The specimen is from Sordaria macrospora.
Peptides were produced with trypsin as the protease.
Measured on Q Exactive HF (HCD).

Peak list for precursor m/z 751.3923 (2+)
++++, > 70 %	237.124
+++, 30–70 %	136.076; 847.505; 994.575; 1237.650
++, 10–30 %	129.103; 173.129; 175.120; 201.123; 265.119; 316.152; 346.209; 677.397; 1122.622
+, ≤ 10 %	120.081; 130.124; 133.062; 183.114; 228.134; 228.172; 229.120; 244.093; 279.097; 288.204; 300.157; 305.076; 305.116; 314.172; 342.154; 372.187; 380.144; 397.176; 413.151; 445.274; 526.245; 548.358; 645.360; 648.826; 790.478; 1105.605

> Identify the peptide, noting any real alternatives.
TYDQFGLEFILR
Match probability: 99%
Next best: none

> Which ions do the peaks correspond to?
120.08 imm F, 136.08 imm Y, 175.12 y1, 237.12 a2, 244.09 internal DQ, 265.12 b2, 279.10 internal YD, 288.20 y2, 300.16 internal GLE, 380.14 b3, 548.36 y4, 677.40 y5, 790.48 y6, 847.51 y7, 994.58 y8, 1105.61 y9-NH3, 1122.62 y9, 1237.65 y10

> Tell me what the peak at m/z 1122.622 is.
m/z: 1122.622 | Ion: y9 | Description: the last 9 residues (QFGLEFILR), charge 1+

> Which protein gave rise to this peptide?
J domain-containing protein (SMACR_02583, A0A8S8ZZF1), residues 66 to 77.